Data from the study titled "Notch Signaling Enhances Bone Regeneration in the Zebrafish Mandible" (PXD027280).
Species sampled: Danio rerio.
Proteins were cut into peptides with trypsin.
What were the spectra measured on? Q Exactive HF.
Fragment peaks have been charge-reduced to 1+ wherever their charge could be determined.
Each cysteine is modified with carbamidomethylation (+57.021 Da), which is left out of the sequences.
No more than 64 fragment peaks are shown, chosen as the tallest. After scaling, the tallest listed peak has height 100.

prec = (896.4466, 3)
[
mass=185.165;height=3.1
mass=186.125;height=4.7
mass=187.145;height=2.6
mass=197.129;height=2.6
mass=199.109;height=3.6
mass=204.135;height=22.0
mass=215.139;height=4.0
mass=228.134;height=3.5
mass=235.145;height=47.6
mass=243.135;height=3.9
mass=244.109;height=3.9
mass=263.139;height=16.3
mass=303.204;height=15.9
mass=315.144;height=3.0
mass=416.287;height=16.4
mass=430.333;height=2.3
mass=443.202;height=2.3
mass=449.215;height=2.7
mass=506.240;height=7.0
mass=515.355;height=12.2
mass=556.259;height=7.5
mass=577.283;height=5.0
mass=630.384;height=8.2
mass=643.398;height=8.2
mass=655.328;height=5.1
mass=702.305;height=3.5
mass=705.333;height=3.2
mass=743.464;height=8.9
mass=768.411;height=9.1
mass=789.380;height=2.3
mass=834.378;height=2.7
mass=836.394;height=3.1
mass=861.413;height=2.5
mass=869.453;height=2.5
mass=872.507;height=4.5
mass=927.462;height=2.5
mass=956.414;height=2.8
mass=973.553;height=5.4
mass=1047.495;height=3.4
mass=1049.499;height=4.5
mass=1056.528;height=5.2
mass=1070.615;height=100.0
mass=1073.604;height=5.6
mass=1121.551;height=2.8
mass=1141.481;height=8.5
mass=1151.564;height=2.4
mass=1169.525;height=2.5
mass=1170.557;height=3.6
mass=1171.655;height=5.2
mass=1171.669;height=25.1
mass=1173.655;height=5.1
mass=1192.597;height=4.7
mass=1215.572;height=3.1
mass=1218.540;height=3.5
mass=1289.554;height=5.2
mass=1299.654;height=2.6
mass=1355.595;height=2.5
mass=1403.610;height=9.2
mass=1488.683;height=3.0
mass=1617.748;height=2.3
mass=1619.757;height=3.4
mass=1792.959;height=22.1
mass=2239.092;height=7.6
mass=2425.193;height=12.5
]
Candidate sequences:
  YVWGAQEGGTFANITPTEIDVLVGK with a sodium ion in place of a proton (+21.982 Da) (unlocalised)	90%
Protein match: Profilin (pfn2b, A0A0R4IPL1)
Residues: 30-54
Precursor neutral mass: 2686.318 Da
Ion assignments: y(2)-H2O+ (186.125); int. IT-CO (187.145); int. IT-H2O (197.129); int. TP (199.109); y(2)+ (204.135); int. IT (215.139); int. NI (228.134); a(2)+ (235.145); int. EI (243.135); int. WG (244.109); b(2)+ (263.139); y(3)+ (303.204); int. WGA (315.144); y(4)+ (416.287); int. WGAQ (443.202); b(3)+ (449.215); b(4)+ (506.240); y(5)+ (515.355); int. PTEID (556.259); b(5)+ (577.283); y(6)+ (630.384); int. PTEIDV (655.328); b(6)+ (705.333); y(7)+ (743.464); y(8)+ (872.507); y(9)+ (973.553); y(10)+ (1070.615); y(11)+ (1171.655); b(11)+ (1218.540); b(12)+ (1289.554); b(13)+ (1403.610); b(15)+ (1617.748); y(22)+ (2239.092); y(23)+ (2425.193)